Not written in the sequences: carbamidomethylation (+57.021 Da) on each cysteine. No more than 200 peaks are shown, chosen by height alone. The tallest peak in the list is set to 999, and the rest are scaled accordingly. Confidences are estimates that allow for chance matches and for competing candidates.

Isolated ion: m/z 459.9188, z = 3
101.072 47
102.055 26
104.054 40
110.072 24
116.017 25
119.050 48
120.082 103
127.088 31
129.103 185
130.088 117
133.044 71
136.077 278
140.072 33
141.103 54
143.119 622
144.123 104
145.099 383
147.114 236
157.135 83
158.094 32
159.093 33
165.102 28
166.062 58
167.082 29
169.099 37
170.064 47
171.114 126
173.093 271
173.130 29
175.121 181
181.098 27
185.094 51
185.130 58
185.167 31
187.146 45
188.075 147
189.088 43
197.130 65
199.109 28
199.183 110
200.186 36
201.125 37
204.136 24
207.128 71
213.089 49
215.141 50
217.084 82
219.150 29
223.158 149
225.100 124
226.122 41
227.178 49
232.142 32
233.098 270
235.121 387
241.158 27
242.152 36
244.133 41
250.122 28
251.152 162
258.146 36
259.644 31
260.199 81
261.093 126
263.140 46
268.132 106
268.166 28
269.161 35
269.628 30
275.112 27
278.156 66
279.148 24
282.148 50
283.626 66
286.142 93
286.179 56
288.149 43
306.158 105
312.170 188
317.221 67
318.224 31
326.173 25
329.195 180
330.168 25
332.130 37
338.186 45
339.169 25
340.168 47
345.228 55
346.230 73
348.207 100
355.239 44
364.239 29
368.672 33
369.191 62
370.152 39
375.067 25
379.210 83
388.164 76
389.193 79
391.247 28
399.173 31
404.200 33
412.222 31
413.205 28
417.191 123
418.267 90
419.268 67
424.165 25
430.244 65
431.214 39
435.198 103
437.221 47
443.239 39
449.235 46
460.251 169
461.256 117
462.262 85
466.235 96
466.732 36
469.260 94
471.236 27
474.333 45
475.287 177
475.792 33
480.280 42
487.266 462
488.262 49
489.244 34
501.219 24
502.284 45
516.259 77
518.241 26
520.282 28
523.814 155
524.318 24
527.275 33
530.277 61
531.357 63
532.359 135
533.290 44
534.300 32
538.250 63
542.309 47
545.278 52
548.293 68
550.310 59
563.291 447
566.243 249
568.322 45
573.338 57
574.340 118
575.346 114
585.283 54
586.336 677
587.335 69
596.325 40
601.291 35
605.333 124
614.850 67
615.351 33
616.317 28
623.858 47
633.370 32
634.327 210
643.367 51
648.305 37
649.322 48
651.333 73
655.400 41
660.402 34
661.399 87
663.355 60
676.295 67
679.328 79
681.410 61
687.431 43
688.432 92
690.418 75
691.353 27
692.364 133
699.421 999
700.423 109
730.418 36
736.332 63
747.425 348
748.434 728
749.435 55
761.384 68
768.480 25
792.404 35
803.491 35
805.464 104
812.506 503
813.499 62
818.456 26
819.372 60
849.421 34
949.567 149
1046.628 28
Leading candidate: MEAPHIIVGTPGR (very strong)
Precursor mass error: +8.1 ppm
Explained intensity: 32%
Cleavages seen: 12 of 12
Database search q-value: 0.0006
Measured neutral mass: 1376.735 Da
Specificity: one end was not made by the enzyme
Order not fixed by the main ion series: none
Fragment assignments: 102.055 = E immonium, 104.054 = M immonium, 110.072 = H immonium, 158.094 = y1-NH3, 165.102 = y3++, 175.121 = y1, 232.142 = y2, 233.098 = a2, 258.146 = internal-VGT, 261.093 = b2, 283.626 = b5++, 306.158 = internal-APH, 312.170 = y3-NH3, 329.195 = y3, 332.130 = b3, 340.168 = b6++, 348.207 = internal-PHI, 364.239 = internal-HII, 430.244 = y4, 469.260 = y5-H2O, 475.287 = y9++, 475.792 = y9++ isotope, 487.266 = y5, 523.814 = y10++, 524.318 = y10++ isotope, 538.250 = a5, 566.243 = b5, 568.322 = y6-H2O, 586.336 = y6, 587.335 = y6 isotope, 614.850 = y12-H2O++, 615.351 = y12-H2O++ isotope, 623.858 = y12++, 651.333 = a6, 679.328 = b6, 681.410 = y7-H2O, 699.421 = y7, 700.423 = y7 isotope, 812.506 = y8, 949.567 = y9, 1046.628 = y10

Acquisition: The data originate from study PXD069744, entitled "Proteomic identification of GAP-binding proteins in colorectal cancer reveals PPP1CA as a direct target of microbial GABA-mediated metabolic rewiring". Organism: Homo sapiens. Proteins were cut into peptides with trypsin. The instrument in this experiment was Orbitrap Fusion Lumos; ions were fragmented by HCD.